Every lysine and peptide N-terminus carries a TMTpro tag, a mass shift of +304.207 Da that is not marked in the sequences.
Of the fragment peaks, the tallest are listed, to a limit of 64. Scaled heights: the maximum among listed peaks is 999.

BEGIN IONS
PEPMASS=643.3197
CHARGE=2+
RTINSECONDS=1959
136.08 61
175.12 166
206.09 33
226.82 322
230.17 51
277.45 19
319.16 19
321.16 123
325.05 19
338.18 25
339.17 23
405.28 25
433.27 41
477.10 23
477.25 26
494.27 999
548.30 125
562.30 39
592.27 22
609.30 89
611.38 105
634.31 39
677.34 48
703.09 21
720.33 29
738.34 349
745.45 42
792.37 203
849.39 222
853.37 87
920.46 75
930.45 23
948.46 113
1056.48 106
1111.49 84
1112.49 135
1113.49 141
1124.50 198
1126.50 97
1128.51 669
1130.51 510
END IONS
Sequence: QDEDGVYR
Estimated confidence: very strong, 99%
Modifications: only the fixed ones; Molecular formula: C48[13C]7H85N13[15N]2O20; Mass error: -1.7 ppm; Neutral mass: 1284.625 Da
Annotation:
494.27 y4
738.34 y6
849.39 b5
792.37 b4
175.12 y1
548.30 b2
321.16 y2-NH3
948.46 b6
609.30 y5
853.37 y7
920.46 a6
136.08 immonium Y
677.34 b3
433.27 b1
634.31 precursor-H2O²⁺
720.33 y6-H2O
477.25 y4-NH3
338.18 y2
405.28 a1
930.45 b6-H2O
592.27 y5-NH3

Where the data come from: Proteins were proteolysed with trypsin. The mass spectrometer used for acquisition was Orbitrap Fusion Lumos.